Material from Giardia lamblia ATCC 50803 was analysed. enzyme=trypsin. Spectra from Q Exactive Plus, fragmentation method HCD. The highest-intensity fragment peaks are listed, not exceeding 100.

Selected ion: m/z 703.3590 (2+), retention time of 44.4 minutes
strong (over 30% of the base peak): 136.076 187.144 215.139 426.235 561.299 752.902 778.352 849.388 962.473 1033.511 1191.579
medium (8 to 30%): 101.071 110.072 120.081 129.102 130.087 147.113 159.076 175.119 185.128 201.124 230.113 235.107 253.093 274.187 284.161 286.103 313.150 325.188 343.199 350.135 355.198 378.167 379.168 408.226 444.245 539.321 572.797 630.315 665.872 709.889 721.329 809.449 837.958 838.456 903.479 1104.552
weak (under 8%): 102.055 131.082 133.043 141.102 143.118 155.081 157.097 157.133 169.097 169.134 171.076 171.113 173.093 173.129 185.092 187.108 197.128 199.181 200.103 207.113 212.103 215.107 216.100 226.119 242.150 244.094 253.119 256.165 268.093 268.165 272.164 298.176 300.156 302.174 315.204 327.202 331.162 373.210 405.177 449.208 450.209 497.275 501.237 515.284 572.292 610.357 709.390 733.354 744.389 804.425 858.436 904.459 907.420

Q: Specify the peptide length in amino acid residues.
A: The peptide has 14 residues.

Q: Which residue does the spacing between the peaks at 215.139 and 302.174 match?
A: The gap amounts to 87.035; the matching residue is serine (S) at residue mass 87.032.

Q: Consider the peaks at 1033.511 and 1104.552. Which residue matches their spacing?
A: A residue mass of 71.037, that of alanine (A), matches the observed gap of 71.041.

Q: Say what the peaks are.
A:
internal SA-CO	131.082
imm C(cam)	133.043
internal PS-CO	157.097
internal AL-CO	157.133
internal SA	159.076
internal IS-CO	173.129
y1	175.119
internal PS	185.092
internal AL	185.128
a2	187.144
b2-H2O	197.128
internal IS	201.124
internal SAA-H2O	212.103
b2	215.139
internal SAA	230.113
internal LAG	242.150
internal AAL	256.165
b3-H2O	284.161
b3	302.174
internal AALA	327.202
internal ISAA	343.199
b4-H2O	355.198
b4	373.210
b5-H2O	426.235
b5	444.245
b6-H2O	539.321
y5	561.299
b7-H2O	610.357
y6	721.329
y7	778.352
y8	849.388
y9	962.473
y10	1033.511
y11	1104.552
y12	1191.579

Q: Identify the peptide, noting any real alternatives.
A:
- TISAALAGC[Carbamidomethyl]PSTTR: 99%